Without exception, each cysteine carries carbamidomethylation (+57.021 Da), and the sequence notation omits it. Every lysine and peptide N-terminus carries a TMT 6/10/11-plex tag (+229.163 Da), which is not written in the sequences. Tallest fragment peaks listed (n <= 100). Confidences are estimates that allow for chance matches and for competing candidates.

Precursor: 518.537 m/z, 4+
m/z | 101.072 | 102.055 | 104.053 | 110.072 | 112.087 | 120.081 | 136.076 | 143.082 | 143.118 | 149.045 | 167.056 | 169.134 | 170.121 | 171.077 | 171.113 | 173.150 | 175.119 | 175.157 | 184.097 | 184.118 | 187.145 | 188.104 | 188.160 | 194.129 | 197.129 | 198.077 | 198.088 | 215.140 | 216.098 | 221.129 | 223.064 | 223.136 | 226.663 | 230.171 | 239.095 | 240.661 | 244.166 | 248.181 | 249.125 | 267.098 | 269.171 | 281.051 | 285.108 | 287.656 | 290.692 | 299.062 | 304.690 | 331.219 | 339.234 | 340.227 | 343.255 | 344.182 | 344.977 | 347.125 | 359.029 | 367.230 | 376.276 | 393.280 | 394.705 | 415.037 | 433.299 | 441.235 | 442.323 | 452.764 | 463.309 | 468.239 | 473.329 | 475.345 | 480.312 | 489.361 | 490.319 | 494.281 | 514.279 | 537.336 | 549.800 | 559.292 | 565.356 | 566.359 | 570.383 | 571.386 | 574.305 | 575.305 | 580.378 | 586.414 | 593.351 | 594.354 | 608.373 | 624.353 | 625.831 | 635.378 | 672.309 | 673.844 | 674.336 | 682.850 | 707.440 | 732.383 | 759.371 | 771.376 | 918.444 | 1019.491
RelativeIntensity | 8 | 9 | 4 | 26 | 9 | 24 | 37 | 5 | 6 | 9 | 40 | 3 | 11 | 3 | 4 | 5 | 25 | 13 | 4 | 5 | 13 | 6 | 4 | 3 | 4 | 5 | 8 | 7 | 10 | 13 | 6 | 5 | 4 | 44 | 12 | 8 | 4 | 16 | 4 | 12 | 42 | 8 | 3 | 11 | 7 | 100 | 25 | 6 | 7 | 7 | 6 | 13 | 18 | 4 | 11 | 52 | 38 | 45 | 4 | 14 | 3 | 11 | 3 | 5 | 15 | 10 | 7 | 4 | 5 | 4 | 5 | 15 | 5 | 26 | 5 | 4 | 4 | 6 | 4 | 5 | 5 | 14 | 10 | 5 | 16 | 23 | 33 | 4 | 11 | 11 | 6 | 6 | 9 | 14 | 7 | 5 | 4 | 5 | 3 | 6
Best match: HLGAVNTITFVDENRR [confident]
Mods: only the fixed ones; Elemental formula: C87[13C]4H148N27[15N]O27; Matched intensity: 40%; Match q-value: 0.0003; Protein match: Pre-mRNA-processing factor 17 (CDC40, I3K6Z2); Protein's organism: Oreochromis niloticus; Measured neutral mass: 2070.119 Da; Order taken from the database: I8-T9, V11-D12
Peaks accounted for: y(1) at 175.12, y(2) at 331.22, y(3)^2+ at 223.14, y(4) at 574.31, y(4)^2+ at 287.66, y(6)^2+ at 394.71, y(7)^2+ at 468.24, y(9)^2+ at 575.31, y(10)^2+ at 625.83, y(11)^2+ at 682.85, y(12)^2+ at 732.38, b(1) at 367.23, b(1)^2+ at 184.12, b(2) at 480.31, b(2)^2+ at 240.66, b(3) at 537.34, b(3)^2+ at 269.17, b(4) at 608.37, b(4)^2+ at 304.69, b(5) at 707.44, y(5)-NH3 at 672.31, y(6)-NH3 at 771.38, y(7)-NH3 at 918.44, y(8)-NH3 at 1019.49, y(11)-H2O^2+ at 673.84, y(11)-NH3^2+ at 674.34, b(7)-H2O^2+ at 452.76, a(1) at 339.23, a(4) at 580.38, parent-NH3^4+ at 514.28, Imm-E at 102.06, Imm-H at 110.07, Imm-R-NH3 at 112.09, Imm-F at 120.08, cleaved tag at 230.17

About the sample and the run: Species: Oreochromis niloticus niloticus. The sample: fraction: 5. Enzyme used for proteolysis: trypsin. The spectra come from Q Exactive, and fragmentation was by HCD.